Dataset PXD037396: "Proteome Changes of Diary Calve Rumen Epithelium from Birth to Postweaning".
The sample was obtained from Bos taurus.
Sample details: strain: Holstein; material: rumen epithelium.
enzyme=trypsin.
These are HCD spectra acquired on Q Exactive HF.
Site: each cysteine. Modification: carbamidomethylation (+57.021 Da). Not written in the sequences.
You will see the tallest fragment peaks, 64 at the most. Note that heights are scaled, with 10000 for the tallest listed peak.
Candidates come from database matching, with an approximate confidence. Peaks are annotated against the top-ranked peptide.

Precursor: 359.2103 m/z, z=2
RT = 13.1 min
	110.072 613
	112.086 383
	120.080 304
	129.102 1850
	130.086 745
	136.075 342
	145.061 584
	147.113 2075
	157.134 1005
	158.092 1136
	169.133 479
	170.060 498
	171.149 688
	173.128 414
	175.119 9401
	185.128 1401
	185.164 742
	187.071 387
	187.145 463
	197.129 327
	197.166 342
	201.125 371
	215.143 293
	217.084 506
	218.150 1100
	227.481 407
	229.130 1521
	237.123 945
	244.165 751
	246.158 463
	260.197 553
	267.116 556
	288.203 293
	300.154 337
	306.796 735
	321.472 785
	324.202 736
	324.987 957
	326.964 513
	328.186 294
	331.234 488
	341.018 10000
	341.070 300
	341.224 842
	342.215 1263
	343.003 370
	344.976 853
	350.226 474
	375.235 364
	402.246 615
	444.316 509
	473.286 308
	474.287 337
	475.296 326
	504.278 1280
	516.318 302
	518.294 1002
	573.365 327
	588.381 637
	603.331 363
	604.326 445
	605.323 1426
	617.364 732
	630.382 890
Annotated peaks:
m/z 147.113: y(1)
m/z 218.150: y(2)
m/z 331.234: y(3)
m/z 444.316: y(4)
m/z 573.365: y(5)
m/z 630.382: y(6)
m/z 145.061: b(2)
m/z 129.102: y(1)-H2O
m/z 130.086: y(1)-NH3
m/z 201.125: y(2)-NH3
Possible peptides:
#1 SGELLAK | 0.90
Modified residues: none; Elemental formula: C31H56N8O11; Monoisotopic mass: 716.4069 Da; Error: -1.1 ppm; Taxon: Bos taurus; Order not shown by the fragments: none